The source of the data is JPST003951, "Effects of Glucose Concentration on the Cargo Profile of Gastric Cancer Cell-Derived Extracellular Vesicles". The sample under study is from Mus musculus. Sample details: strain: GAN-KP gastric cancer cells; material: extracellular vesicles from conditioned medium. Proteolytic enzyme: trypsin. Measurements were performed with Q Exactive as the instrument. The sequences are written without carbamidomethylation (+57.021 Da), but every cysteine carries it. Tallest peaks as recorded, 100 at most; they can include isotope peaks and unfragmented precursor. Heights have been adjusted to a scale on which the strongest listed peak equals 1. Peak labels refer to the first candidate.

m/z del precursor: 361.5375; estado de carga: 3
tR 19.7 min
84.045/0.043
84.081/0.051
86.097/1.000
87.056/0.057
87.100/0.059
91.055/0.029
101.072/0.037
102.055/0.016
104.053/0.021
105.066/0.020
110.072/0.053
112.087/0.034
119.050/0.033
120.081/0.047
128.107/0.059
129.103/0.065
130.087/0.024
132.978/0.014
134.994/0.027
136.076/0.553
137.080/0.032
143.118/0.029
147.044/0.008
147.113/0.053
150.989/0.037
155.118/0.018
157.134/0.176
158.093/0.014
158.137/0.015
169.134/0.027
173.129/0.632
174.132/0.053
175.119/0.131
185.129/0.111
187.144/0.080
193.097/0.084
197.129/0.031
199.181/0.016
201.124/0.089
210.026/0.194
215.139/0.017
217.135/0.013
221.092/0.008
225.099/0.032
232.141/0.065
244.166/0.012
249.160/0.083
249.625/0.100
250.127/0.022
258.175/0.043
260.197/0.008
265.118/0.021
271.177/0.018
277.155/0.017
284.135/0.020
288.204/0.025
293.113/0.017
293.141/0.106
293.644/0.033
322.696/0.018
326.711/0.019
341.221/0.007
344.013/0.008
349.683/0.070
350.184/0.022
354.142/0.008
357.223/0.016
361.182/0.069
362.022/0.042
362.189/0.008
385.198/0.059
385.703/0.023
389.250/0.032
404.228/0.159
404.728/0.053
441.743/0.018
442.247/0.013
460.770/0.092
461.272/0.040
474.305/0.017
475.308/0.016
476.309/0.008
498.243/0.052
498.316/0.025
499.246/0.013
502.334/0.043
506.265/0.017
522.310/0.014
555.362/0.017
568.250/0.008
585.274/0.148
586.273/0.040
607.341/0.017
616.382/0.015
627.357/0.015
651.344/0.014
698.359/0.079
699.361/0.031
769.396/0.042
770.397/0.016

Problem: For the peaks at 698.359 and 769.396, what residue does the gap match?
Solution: A gap of 71.037 fits alanine (A), residue mass 71.037.

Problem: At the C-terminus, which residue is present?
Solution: Residue: arginine (R).

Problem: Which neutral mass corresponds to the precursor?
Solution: The calculation (m/z − 1.00728) × 3 returns 1081.591 Da.

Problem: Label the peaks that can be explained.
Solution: 175.119 -> y(1) +R, 232.141 -> y(2) +G, 498.243 -> y(4) +HE, 249.625 -> y(4)++, 585.274 -> y(5) +S, 293.141 -> y(5)++, 698.359 -> y(6) +L, 349.683 -> y(6)++, 769.396 -> y(7) +A, 385.198 -> y(7)++, 441.743 -> y(8)++ +L, 201.124 -> b(2) +SI, 158.093 -> y(1)-NH3, 568.250 -> y(5)-NH3, 284.135 -> y(5)-H2O++, 173.129 -> a(2), 157.134 -> internal-LA-CO, 185.129 -> internal-LA, 225.099 -> internal-SH, 354.142 -> internal-SHE, 84.045 -> immonium E-H2O, 86.097 -> immonium L/I, 102.055 -> immonium E, 110.072 -> immonium H, 112.087 -> immonium R-NH3, 87.100 -> immonium L/I M+1, 158.137 -> internal-LA-CO M+1, 174.132 -> a(2) M+1, 250.127 -> y(4)++ M+1, 293.644 -> y(5)++ M+1, 350.184 -> y(6)++ M+1, 385.703 -> y(7)++ M+1, 442.247 -> y(8)++ M+1, 499.246 -> y(4) M+1, 586.273 -> y(5) M+1, 699.361 -> y(6) M+1, 770.397 -> y(7) M+1

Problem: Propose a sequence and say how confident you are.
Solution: SILALSHEGR (99%)